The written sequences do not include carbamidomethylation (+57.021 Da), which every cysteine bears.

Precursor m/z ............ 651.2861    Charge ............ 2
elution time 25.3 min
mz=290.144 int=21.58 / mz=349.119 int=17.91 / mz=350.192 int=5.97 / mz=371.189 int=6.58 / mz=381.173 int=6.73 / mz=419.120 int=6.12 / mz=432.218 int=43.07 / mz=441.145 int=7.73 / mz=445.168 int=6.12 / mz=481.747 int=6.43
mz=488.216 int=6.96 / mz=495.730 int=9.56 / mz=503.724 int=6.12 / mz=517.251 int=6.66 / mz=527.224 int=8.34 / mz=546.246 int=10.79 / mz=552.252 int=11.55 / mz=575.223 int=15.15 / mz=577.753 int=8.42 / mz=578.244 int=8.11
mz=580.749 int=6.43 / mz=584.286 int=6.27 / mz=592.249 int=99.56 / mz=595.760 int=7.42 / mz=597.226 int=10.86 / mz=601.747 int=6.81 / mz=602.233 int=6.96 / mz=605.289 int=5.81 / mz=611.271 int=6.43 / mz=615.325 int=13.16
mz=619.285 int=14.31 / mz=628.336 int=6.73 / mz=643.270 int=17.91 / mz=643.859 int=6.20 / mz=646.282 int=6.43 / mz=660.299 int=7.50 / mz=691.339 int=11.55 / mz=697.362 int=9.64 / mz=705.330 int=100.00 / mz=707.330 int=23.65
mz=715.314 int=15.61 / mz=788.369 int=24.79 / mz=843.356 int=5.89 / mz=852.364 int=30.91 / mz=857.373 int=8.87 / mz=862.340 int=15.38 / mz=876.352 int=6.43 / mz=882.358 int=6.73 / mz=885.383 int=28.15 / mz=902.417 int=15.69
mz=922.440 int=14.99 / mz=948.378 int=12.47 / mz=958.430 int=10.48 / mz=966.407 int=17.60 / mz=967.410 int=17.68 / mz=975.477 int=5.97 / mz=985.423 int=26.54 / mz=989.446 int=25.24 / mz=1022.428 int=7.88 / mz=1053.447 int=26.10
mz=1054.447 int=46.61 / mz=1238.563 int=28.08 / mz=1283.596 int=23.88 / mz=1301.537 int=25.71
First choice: FTSNM[+15.9949]LCAADR, 99%
Modified residues: oxidation on M5
Monoisotopic mass: 1300.5540 Da
Mass error: +2.8 ppm
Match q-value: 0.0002
Measured neutral mass: 1300.558 Da
Explained peaks: y2 290.144; y4 432.218; y5 592.249; y6 705.330; y7 852.364; y8 966.407; y9 1053.447; y9^2 527.224; y10^2 577.753; b5 597.226; y5-17 575.223; y7-64 788.369; y9-64 989.446; p-64^2 619.285; internal SNM[+15.9949] 349.119; y8 M+1 967.410

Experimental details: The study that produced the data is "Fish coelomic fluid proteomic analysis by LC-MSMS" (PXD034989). The enzyme used for digestion was trypsin. Data acquired on timsTOF Pro.